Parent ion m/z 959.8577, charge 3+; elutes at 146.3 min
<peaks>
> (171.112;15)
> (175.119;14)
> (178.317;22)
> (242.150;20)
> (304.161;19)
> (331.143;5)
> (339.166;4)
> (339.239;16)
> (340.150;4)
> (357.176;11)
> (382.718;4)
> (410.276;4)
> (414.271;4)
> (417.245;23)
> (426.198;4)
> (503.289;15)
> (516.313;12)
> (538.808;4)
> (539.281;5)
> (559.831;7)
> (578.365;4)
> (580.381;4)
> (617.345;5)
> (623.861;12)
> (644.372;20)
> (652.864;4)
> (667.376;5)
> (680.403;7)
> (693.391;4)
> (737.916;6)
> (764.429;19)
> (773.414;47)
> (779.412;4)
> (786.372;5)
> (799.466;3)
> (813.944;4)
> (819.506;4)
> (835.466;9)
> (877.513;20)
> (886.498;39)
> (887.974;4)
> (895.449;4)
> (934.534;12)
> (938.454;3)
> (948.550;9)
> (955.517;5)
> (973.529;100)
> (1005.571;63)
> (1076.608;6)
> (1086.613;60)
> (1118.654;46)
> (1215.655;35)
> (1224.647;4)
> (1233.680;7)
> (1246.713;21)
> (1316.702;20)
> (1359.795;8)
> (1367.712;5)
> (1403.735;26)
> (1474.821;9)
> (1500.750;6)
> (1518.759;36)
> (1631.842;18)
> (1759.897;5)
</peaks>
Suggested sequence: AVAPLKPAADAIQLDSTELSIEQVLER (secure)
PTMs: none
Elemental formula: C126H213N33O43
Mass error: +0.6 ppm
Cleavages seen: 21 of 26
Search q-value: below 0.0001
Measured neutral mass: 2876.551 Da
Fragment assignments:
175.119 y1
304.161 y2
417.245 y3
516.313 y4
644.372 y5
773.414 y6
886.498 y7
973.529 y8
1086.613 y9
1215.655 y10
1316.702 y11
1403.735 y12
1518.759 y13
1631.842 y14
1759.897 y15
171.112 b2
242.150 b3
580.381 b6
819.506 b9
934.534 b10
1005.571 b11
503.289 b11^2
1118.654 b12
559.831 b12^2
1246.713 b13
623.861 b13^2
1359.795 b14
680.403 b14^2
1474.821 b15
737.916 b15^2
955.517 y8-H2O
1500.750 y13-H2O
339.239 int PLK
357.176 int QLD
410.276 int APLK
426.198 int PAADA
539.281 int PAADAI
578.365 int PLKPAA

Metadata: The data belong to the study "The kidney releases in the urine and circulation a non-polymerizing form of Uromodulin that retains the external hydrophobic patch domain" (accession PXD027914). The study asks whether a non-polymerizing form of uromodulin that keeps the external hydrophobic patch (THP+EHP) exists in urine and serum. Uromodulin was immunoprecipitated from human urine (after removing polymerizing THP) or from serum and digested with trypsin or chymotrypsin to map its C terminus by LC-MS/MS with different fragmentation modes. Protease for the digest: trypsin. Fragmentation technique: HCD.